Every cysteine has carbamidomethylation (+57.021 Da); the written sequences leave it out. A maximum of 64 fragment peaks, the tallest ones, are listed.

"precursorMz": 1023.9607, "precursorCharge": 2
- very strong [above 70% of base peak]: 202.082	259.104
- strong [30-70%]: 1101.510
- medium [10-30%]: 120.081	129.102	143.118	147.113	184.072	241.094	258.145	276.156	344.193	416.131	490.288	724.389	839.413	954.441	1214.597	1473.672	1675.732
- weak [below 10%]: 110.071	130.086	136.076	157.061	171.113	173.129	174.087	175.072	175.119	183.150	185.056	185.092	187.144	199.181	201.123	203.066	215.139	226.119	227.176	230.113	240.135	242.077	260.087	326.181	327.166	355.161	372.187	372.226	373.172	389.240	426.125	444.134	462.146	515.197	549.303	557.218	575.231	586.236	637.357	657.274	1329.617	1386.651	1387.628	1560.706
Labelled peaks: y1+ at 147.113; y2+ at 276.156; y3+ at 389.240; y4+ at 490.288; y5+ at 637.357; y6+ at 724.389; y7+ at 839.413; y8+ at 954.441; y9+ at 1101.510; y10+ at 1214.597; y11+ at 1329.617; y12+ at 1386.651; y13+ at 1473.672; y14+ at 1560.706; y15+ at 1675.732; b2+ at 202.082; b3+ at 259.104; b4+ at 372.187; y1-H2O+ at 129.102; y1-NH3+ at 130.086; y2-H2O+ at 258.145; b2-H2O+ at 184.072; b2-NH3+ at 185.056; b3-H2O+ at 241.094; b3-NH3+ at 242.077; b4-NH3+ at 355.161; b6-NH3+ at 557.218; a2+ at 174.087; a4+ at 344.193; int. GI-CO at 143.118; int. SS-H2O at 157.061; int. GI at 171.113; int. SS at 175.072; int. TI-CO at 187.144; int. N(+0.98)S at 203.066; int. TI at 215.139; int. SGD at 260.087; int. SGIN(+0.98) at 373.172; imm(F) at 120.081
Candidate: NSGIN(+0.98)SSGDIFDDSFTIEK
Reliability: toss-up, 50%
Alternatives: NSGIN(+0.98)SSGDIFDDSFTLEK [toss-up, 50%]
The I/L forms fit the peaks equally well.
Observed mass: 2045.907 Da

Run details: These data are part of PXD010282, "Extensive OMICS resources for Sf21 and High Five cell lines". The study covers Spodoptera frugiperda and Trichoplusia ni. Sample conditions: strain: Sf21; material: cells; extract: tryptic peptides, high pH reversed-phase prefractionated; method: MaxQuant Andromeda peak list, HCD FTMS. Proteins were digested with trypsin. Processing: isotope clusters collapsed and converted to charge 1; other peaks left as measured.